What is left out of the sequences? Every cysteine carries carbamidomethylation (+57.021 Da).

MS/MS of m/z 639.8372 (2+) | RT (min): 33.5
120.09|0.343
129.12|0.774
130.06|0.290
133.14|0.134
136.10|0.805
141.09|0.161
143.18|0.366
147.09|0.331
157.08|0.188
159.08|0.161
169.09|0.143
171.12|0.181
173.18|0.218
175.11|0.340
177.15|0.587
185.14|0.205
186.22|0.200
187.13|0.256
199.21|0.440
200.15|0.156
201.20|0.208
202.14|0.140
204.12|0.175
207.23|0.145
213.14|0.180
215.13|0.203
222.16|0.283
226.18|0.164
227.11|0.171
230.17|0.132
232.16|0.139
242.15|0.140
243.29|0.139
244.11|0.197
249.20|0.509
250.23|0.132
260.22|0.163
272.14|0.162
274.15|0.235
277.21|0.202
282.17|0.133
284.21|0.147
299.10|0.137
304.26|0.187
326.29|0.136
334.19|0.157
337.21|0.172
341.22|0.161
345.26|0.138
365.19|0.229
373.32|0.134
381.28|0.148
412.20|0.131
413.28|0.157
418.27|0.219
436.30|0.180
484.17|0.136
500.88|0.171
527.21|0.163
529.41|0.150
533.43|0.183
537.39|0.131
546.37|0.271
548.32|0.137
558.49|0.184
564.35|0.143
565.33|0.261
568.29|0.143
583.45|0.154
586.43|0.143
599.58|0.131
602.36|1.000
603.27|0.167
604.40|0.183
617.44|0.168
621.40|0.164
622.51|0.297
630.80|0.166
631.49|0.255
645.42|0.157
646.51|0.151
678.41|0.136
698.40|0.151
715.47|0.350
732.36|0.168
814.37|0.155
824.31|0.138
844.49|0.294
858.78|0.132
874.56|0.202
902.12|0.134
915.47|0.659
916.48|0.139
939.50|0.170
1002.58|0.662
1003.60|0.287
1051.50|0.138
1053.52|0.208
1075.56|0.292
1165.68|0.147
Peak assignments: y1 (147.09), y2 (204.12), y4 (418.27), y5 (546.37), y6 (645.42), y8 (874.56), y10 (1002.58), y11 (1165.68), y11++ (583.45), b2 (277.21), b3 (334.19), b10 (1075.56), y1-H2O (129.12), y2-NH3 (187.13), b7-H2O (715.47), b8-NH3 (844.49), a2 (249.20), prec-H2O++ (630.80), Imm-Y (136.10), y10 M+1 (1003.60)
Candidates:
- IYGANDVQLTGK 0.99
Modifications: none; Formula: C56H91N15O19; Mass error: -1.3 ppm; Bonds covered: 9 of 11; Source protein: Sulfatase N-terminal domain-containing protein (A0A913YAZ6); Measured neutral mass: 1277.660 Da

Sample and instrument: In terms of species, the sample is from Exaiptasia diaphana. Conditions of this sample: material: host tissue fraction (symbionts removed). The digesting enzyme was trypsin. Run on Orbitrap Fusion Lumos, fragmented with HCD. MS2 resolution: low (0.5 m/z tolerance).